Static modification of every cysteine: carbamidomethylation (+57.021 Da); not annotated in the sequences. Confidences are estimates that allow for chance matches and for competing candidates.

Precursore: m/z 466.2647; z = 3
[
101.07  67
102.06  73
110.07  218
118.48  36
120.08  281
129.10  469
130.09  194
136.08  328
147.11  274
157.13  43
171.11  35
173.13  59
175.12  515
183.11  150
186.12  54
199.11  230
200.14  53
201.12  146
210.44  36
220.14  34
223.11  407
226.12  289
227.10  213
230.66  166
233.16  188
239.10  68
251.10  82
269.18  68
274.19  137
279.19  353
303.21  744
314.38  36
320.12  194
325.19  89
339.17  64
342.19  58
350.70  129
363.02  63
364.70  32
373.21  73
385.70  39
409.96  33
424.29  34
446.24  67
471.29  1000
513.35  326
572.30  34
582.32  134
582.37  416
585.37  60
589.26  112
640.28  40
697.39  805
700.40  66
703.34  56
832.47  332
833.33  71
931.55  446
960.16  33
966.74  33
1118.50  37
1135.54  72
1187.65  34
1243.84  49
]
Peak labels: 147.11 [y(1)]; 471.29 [y(4)]; 697.39 [y(6)]; 129.10 [b(2)^2+]; 585.37 [b(6)]; 700.40 [b(7)]; 350.70 [b(7)^2+]; 130.09 [y(1)-NH3]; 582.32 [y(5)-H2O]; 342.19 [b(7)-NH3^2+]; 325.19 [internal PQV]; 101.07 [imm(Q)]; 102.06 [imm(E)]
Best match: KKGSALDPEPQVK - probable, 90%
Calculated mass: 1395.7722 Da
Precursor mass error: +0.1 ppm
Explained intensity: 31%
Backbone bonds with an ion: 5 of 12
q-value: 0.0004
Organism: Mus musculus
Order not fixed by the main ion series: G3-L6, P8-E9, P10-V12

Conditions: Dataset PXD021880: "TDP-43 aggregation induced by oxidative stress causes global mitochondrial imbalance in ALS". Material from Mus musculus was analysed. The protein sample was treated with trypsin for digestion. The data come from Q Exactive HF. Charge deconvolution was applied to those fragments whose charge was readable.